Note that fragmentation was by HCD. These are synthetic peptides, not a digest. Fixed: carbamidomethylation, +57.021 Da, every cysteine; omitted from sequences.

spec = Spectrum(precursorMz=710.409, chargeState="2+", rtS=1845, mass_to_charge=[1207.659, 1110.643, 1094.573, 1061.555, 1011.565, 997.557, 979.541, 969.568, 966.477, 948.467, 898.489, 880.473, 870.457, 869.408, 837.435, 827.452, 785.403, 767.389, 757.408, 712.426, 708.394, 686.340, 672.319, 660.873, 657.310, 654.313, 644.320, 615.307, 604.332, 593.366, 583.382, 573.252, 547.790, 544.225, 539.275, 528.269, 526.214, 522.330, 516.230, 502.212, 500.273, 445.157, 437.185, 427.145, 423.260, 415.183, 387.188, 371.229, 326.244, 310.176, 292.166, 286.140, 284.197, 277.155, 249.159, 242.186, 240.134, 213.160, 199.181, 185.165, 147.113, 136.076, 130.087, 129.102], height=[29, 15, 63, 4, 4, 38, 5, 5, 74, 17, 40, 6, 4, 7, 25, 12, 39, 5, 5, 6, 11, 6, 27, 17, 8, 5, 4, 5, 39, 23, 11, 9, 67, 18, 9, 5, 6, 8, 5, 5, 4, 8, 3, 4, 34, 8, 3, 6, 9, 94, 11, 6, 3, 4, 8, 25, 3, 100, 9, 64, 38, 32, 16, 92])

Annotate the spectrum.
mz,ion
129.10,y1-H2O
130.09,y1-NH3
136.08,Y immonium
147.11,y1
185.17,a2
213.16,b2
242.19,int IK
249.16,int IY-CO
277.16,int IY
284.20,int AVI
286.14,int DAV
292.17,y2-H2O
310.18,y2
326.24,b3
371.23,int IKE
387.19,int KEE
415.18,int EDAV
423.26,y3
445.16,int EEDA
500.27,int IKEE
502.21,int KEED
522.33,y4
539.28,y9-NH3++
547.79,y9++
583.38,b5
593.37,y5
604.33,y10++
660.87,y11++
708.39,y6
712.43,b6
827.45,b7
837.44,y7
880.47,b8-H2O
898.49,b8
948.47,y8-H2O
966.48,y8
969.57,a9
979.54,b9-H2O
997.56,b9
1094.57,y9
1110.64,b10
1207.66,y10

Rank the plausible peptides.
VLIKEEDAVIYK (0.99)

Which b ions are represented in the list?
b2, b3, b5, b6, b7, b8, b9 and b10.

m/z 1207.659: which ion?
What appears at m/z 1207.659 is y10, namely the last 10 residues (IKEEDAVIYK), charge 1+.

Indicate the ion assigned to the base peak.
m/z 213.160 is assigned as b2, that is, the first 2 residues (VL), charge 1+.

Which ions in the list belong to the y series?
y1, y2, y3, y4, y5, y6, y7, y8, y9, y10 and y11.